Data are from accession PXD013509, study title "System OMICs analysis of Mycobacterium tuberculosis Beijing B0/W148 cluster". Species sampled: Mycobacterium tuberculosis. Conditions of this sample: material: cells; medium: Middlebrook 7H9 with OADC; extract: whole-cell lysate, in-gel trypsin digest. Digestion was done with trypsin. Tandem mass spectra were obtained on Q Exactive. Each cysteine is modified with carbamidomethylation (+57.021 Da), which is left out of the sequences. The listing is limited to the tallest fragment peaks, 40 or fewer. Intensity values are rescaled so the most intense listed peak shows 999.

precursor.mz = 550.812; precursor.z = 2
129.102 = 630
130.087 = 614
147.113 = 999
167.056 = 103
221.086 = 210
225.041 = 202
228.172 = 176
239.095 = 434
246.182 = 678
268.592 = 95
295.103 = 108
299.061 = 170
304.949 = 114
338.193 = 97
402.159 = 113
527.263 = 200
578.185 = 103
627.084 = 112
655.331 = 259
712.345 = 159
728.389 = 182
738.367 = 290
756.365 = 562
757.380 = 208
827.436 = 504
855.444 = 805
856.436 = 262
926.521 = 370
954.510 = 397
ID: RNQQQTVVK
Reliability: 99%
Next best: none
Modifications: none
Molecular formula: C45H81N17O15
Monoisotopic mass: 1099.6098 Da
Matched intensity: 65%
Cleavages seen: 5 of 8
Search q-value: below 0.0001
Protein match: Translation initiation factor IF-3 (infC, P9WKJ9)
Position in protein: 78-86
Neutral mass: 1099.609 Da
Peak identities: 147.113 [y(1)], 246.182 [y(2)], 527.263 [b(4)], 655.331 [b(5)], 756.365 [b(6)], 855.444 [b(7)], 954.510 [b(8)], 129.102 [y(1)-H2O], 130.087 [y(1)-NH3], 228.172 [y(2)-H2O], 926.521 [y(8)-H2O], 738.367 [b(6)-H2O]